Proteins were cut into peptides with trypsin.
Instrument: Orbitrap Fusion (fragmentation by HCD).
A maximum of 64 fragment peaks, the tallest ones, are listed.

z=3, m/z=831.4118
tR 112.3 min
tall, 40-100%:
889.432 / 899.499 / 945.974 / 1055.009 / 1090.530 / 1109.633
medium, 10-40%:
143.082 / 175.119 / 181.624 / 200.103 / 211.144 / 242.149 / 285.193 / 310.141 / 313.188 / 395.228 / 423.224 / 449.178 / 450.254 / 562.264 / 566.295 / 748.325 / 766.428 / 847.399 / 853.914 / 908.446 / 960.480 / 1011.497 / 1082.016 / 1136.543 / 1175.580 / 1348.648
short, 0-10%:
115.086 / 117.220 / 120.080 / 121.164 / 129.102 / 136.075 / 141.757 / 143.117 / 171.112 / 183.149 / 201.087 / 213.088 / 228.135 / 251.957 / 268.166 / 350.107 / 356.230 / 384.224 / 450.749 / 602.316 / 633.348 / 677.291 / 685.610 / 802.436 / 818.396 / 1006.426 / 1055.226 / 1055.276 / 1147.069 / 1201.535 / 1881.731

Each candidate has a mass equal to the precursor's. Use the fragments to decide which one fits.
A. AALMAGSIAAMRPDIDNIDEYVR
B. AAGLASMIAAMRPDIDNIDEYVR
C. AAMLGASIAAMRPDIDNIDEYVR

Option B, AAGLASMIAAMRPDIDNIDEYVR.

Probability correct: 99%
Ion assignments:
- a2+, 115.086
- imm. Y, 136.075
- b2+, 143.082
- internal-GL-CO, 143.117
- internal-GL, 171.112
- y1+, 175.119
- b3+, 200.103
- internal-PD, 213.088
- internal-NI, 228.135
- internal-AGL, 242.149
- a4+, 285.193
- b4+, 313.188
- a5+, 356.230
- b5+, 384.224
- y4+, 566.295
- y13++, 818.396
- y14++, 853.914
- y15++, 889.432
- y7+, 908.446
- y16++, 945.974
- y17++, 1011.497
- y18++, 1055.009
- y19-NH3++, 1082.016
- y19++, 1090.530
- y20++, 1147.069
- y21++, 1175.580
- y11+, 1348.648